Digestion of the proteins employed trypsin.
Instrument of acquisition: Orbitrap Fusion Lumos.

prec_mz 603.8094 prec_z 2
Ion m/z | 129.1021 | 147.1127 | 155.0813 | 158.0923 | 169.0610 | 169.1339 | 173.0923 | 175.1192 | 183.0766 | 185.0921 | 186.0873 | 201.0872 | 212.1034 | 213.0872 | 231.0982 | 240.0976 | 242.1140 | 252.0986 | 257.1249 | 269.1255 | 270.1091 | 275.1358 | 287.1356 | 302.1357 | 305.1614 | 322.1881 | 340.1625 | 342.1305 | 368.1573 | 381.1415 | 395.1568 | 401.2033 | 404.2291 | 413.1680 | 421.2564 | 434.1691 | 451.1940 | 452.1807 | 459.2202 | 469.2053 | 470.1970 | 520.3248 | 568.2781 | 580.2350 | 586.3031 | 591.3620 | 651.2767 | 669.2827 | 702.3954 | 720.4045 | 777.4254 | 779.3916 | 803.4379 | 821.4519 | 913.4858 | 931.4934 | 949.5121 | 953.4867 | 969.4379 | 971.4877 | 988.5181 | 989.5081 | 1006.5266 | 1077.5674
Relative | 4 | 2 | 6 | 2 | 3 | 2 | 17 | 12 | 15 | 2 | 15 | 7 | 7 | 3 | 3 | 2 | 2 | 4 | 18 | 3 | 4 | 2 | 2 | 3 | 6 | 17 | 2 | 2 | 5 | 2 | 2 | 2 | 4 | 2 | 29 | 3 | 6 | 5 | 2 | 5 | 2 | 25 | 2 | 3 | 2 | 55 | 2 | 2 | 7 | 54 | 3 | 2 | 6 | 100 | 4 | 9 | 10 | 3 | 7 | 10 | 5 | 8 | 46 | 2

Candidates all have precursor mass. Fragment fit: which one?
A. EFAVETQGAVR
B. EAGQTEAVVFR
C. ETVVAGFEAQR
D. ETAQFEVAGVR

It is B, EAGQTEAVVFR. In terms of matched b and y ions, the counts are 2 for A, 11 for B, 3 for C and 5 for D.

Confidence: very high
Labelled peaks: 175.1192 -> y1 +R | 322.1881 -> y2 +F | 421.2564 -> y3 +V | 520.3248 -> y4 +V | 591.3620 -> y5 +A | 720.4045 -> y6 +E | 821.4519 -> y7 +T | 949.5121 -> y8 +Q | 1006.5266 -> y9 +G | 1077.5674 -> y10 +A | 201.0872 -> b2 +EA | 158.0923 -> y1-NH3 | 305.1614 -> y2-NH3 | 404.2291 -> y3-NH3 | 702.3954 -> y6-H2O | 803.4379 -> y7-H2O | 931.4934 -> y8-H2O | 988.5181 -> y9-H2O | 989.5081 -> y9-NH3 | 183.0766 -> b2-H2O | 240.0976 -> b3-H2O | 368.1573 -> b4-H2O | 469.2053 -> b5-H2O | 669.2827 -> b7-H2O | 173.0923 -> a2 | 186.0873 -> int(GQ) | 213.0872 -> int(TE-H2O) | 231.0982 -> int(TE) | 257.1249 -> int(AGQ) | 269.1255 -> int(GQT-H2O) | 287.1356 -> int(GQT) | 302.1357 -> int(TEA) | 401.2033 -> int(TEAV)